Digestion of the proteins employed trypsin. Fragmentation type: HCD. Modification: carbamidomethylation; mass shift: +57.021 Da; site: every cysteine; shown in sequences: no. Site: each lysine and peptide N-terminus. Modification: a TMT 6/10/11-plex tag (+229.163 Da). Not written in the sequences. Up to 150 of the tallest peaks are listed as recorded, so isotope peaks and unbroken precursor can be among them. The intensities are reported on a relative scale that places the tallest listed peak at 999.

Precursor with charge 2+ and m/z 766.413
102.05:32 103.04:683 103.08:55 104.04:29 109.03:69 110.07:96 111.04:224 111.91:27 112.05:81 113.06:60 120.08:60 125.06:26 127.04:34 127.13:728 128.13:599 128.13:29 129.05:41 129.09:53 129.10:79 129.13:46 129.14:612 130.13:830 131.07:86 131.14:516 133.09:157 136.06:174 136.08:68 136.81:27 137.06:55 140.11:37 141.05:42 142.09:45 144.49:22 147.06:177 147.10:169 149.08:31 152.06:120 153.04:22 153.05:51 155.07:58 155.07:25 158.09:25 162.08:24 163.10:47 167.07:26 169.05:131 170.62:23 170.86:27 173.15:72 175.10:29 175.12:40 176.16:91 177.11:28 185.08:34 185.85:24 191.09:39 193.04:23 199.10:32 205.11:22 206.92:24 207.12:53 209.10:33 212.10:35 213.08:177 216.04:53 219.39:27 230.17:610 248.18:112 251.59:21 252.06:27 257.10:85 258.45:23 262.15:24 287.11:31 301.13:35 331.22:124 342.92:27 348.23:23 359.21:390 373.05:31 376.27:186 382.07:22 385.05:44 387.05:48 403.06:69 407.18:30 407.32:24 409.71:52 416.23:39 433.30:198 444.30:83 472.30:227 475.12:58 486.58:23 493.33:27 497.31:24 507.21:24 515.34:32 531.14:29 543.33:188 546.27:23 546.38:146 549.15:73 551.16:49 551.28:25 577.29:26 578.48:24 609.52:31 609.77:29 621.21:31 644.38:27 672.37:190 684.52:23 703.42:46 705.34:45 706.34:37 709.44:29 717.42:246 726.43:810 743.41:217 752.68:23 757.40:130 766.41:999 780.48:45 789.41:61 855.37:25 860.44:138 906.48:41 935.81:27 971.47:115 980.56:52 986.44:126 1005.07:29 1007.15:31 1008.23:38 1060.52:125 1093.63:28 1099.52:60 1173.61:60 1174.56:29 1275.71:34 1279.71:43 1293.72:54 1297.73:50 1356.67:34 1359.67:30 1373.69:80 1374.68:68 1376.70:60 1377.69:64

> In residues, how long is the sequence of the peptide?
9 residues in total.

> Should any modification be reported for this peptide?
Yes. Present: phosphorylation on Y6.

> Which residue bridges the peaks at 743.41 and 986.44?
It works out to 243.03, which fits tyrosine (Y) with phosphorylation (residue mass 243.03).

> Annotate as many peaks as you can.
376.27 y1, 433.30 y2, 546.38 y3, 789.41 y4, 860.44 y5, 1060.52 y7, 1173.61 y8, 359.21 b1, 472.30 b2, 543.33 b3, 672.37 b4, 743.41 b5, 986.44 b6, 1099.52 b7, 971.47 y6-H2O, 331.22 a1, 444.30 a2, 515.34 a3, 644.38 a4, 717.42 prec-H3PO4 2+, 757.40 prec-H2O 2+, 766.41 prec 2+, 102.05 Imm-E, 136.08 Imm-Y, 216.04 Imm-Y(ph), 230.17 intact tag, 127.13 reporter, 128.13 reporter, 128.13 reporter, 129.13 reporter, 129.14 reporter, 130.13 reporter, 131.14 reporter

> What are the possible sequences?
EIAEAY(+79.97)LGK - secure, 99%